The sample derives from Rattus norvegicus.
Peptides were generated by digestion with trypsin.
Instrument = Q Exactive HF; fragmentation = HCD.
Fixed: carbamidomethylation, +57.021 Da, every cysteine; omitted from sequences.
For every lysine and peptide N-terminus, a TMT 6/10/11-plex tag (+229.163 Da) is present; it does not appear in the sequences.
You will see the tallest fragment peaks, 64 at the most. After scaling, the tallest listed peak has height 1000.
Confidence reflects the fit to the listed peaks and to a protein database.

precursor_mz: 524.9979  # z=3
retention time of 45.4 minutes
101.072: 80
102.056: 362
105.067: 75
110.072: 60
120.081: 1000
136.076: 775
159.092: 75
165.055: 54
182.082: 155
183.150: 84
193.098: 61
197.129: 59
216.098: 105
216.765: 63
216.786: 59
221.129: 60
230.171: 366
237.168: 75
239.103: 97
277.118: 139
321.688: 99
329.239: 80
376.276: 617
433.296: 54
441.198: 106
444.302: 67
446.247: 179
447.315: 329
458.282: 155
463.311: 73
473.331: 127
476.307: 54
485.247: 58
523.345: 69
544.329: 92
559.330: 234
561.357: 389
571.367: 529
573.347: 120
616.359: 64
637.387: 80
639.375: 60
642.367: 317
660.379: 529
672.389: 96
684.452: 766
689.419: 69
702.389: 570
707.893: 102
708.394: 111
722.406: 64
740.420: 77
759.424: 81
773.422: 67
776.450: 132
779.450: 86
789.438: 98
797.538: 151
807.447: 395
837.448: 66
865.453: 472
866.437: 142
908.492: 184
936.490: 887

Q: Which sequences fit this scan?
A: DILLISQNAK (near certain)

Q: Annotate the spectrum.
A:
- 684.452: b_4
- 376.276: y_1
- 571.367: b_3
- 561.357: y_3
- 230.171: cleaved tag
- 447.315: y_2
- 458.282: b_2
- 797.538: b_5
- 776.450: y_5
- 672.389: y_4-NH3
- 544.329: y_3-NH3
- 759.424: y_5-NH3
- 101.072: imm. Q
- 689.419: y_4

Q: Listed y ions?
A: y1, y2, y3, y4 and y5.

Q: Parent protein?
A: Ig gamma-2B chain C region (Igh-1a, P20761), residues 135 to 144; number of other genes with the same peptide: 1.